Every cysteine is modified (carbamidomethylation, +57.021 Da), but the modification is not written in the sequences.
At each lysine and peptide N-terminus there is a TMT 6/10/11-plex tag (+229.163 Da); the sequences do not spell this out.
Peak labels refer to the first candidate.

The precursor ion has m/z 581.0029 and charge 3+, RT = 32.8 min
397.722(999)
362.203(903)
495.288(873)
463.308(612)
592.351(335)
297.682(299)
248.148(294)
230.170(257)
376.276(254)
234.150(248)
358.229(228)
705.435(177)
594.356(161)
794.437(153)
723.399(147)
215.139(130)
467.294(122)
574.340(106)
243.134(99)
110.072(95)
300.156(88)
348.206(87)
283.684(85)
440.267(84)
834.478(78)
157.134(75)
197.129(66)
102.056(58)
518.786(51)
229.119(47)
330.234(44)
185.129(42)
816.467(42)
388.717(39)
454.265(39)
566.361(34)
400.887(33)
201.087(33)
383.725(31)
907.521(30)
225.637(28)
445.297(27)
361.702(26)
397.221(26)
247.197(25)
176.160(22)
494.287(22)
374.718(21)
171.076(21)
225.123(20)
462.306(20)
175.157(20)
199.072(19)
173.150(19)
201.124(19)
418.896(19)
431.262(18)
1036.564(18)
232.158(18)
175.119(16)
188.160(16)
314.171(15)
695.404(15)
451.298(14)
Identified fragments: {"y1 +K": 376.276, "y2 +S": 463.308, "y2(2+)": 232.158, "y3 +E": 592.351, "y4 +L": 705.435, "y5 +E": 834.478, "b1 +Q": 358.229, "b2 +H": 495.288, "b2(2+)": 248.148, "b3 +V": 594.356, "b3(2+)": 297.682, "b4 +E": 723.399, "b4(2+)": 362.203, "b5 +A": 794.437, "b5(2+)": 397.722, "b6 +I": 907.521, "b6(2+)": 454.265, "b7 +E": 1036.564, "b7(2+)": 518.786, "y2-H2O": 445.297, "y3-H2O": 574.340, "y5-H2O": 816.467, "b5-H2O(2+)": 388.717, "a1": 330.234, "a2": 467.294, "a3": 566.361, "a4": 695.404, "internal-AI-CO": 157.134, "internal-AI": 185.129, "internal-EA": 201.087, "internal-VE-CO": 201.124, "internal-IE-CO": 215.139, "internal-IE-H2O": 225.123, "internal-VE": 229.119, "internal-IE": 243.134, "internal-VEA": 300.156, "internal-EAI": 314.171, "E immonium": 102.056, "H immonium": 110.072, "tag ion": 230.170}
Interpretation: QHVEAIELESK (99%)
Precursor mass error: +2.6 ppm
Cleavages seen: 10 of 10
Observed mass: 1739.987 Da

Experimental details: The specimen is from Mus musculus. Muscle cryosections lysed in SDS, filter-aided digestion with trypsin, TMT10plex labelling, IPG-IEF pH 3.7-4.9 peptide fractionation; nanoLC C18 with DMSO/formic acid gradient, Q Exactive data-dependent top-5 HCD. Sample details: strain: C57BL/6 background; material: tibialis anterior muscle; health: mixed: healthy and Duchenne muscular dystrophy models; time: 16 weeks of age; multiplexed genotypes: wild type, mdx, mdx52 (3 mice each); fraction: IEF fraction 71. Enzymatic digestion was performed using trypsin. Instrument used: Q Exactive. Fragmentation used: HCD.